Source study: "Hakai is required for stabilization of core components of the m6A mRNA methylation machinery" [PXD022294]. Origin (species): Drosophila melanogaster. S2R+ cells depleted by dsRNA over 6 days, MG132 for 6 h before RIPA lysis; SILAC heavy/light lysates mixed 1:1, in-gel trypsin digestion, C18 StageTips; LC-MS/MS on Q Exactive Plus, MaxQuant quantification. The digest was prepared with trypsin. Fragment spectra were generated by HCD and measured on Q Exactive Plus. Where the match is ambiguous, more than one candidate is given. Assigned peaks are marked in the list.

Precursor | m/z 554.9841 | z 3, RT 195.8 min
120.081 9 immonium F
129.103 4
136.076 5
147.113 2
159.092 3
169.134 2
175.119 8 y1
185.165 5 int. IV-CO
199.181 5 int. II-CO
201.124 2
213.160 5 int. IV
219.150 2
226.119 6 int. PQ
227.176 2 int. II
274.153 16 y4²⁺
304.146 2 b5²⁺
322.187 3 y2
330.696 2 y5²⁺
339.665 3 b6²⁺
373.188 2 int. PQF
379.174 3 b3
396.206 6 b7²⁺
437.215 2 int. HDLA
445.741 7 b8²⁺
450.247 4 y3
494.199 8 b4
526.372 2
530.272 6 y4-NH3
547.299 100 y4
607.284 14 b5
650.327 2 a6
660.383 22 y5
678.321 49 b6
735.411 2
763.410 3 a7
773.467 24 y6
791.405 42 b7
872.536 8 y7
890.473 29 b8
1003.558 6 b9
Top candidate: (+26.02)-SQHDLAIVIIPQFR
Reliability: 0.80
Could also be: none in contention
Precursor neutral mass: 1661.930 Da